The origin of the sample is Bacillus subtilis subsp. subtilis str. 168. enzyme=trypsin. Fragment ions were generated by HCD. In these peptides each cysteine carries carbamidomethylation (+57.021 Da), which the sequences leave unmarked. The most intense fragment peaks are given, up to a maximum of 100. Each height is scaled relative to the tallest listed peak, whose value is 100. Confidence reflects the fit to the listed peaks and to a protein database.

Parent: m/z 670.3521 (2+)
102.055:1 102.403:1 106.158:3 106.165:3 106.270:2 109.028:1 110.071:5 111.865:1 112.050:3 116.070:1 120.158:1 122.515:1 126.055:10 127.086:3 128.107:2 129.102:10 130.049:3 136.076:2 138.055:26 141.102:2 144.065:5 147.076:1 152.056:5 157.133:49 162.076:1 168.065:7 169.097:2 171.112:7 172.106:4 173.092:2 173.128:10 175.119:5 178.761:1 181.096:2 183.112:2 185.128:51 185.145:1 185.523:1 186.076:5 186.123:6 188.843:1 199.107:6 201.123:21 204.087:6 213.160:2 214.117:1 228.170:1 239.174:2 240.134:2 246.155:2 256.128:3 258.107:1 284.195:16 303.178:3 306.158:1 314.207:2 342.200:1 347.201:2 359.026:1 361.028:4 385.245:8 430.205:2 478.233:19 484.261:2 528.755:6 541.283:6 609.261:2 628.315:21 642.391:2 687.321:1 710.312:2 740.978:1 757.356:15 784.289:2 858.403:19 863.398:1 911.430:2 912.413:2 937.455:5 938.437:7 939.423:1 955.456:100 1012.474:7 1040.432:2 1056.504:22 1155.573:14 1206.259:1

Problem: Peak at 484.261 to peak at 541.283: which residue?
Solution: The distance between the peaks is 57.022, which fits the residue mass of glycine (G), 57.021.

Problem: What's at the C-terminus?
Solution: Arginine, symbol R.

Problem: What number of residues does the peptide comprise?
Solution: A total of 13 residues.

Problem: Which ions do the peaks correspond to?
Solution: 175.119 y1+ +R, 246.155 y2+ +A, 347.201 y3+ +T, 484.261 y4+ +H, 541.283 y5+ +G, 628.315 y6+ +S, 757.356 y7+ +E, 858.403 y8+ +T, 955.456 y9+ +P, 478.233 y9++, 1056.504 y10+ +T, 528.755 y10++, 1155.573 y11+ +V, 185.128 b2+ +AI, 284.195 b3+ +V, 385.245 b4+ +T, 938.437 y9-NH3+, 157.133 a2+, 171.112 int. TP-CO, 173.092 int. TA, 173.128 int. VT-CO, 181.096 int. TP-H2O, 183.112 int. VT-H2O, 199.107 int. TP, 201.123 int. VT, 213.160 int. IV, 314.207 int. IVT, 609.261 int. PTESGH, 102.055 immonium E, 110.071 immonium H

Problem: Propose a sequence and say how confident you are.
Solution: {"AIVTPTESGHTAR": "almost certain"}

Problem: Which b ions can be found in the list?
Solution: b2, b3 and b4.

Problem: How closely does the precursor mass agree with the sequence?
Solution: The expected m/z is 670.3519, making the error +0.4 ppm.

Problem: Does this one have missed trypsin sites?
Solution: None present.

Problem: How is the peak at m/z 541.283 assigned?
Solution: For m/z 541.283, the assignment is y5+: the last 5 residues (GHTAR), charge 1+.